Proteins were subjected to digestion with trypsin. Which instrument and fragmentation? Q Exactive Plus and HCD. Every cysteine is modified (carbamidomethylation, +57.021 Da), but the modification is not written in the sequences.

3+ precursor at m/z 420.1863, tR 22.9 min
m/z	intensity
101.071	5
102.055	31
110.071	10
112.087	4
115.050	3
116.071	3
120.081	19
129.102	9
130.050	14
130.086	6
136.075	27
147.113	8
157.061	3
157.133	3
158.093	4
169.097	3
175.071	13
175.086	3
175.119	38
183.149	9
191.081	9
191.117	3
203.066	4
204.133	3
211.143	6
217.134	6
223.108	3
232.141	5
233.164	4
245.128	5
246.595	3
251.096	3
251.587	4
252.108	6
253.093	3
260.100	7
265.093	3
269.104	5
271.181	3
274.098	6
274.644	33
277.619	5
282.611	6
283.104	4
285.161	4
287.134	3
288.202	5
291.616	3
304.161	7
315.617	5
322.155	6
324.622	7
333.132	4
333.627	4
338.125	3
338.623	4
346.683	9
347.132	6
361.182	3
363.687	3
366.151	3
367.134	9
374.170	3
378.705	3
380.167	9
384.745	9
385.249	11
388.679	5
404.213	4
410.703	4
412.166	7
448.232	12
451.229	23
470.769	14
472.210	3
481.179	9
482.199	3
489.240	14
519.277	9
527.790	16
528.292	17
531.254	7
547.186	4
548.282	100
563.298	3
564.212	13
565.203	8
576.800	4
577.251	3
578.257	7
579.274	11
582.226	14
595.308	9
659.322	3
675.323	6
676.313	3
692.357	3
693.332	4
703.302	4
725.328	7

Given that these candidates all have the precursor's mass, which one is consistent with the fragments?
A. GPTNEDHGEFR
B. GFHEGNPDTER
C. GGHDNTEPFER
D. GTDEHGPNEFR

C, GGHDNTEPFER.

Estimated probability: 0.99
Matched peaks: 102.055 imm(E), 110.071 imm(H), 112.087 imm(R-NH3), 115.050 b2+, 120.081 imm(F), 158.093 y1-NH3+, 175.119 y1+, 252.108 b3+, 274.644 y4++, 282.611 b6-H2O++, 283.104 b6-NH3++, 287.134 y2-NH3+, 291.616 b6++, 304.161 y2+, 347.132 b7-H2O++, 367.134 b4+, 374.170 internal EPF, 451.229 y3+, 481.179 b5+, 531.254 y4-NH3+, 548.282 y4+, 564.212 b6-H2O+, 565.203 b6-NH3+, 582.226 b6+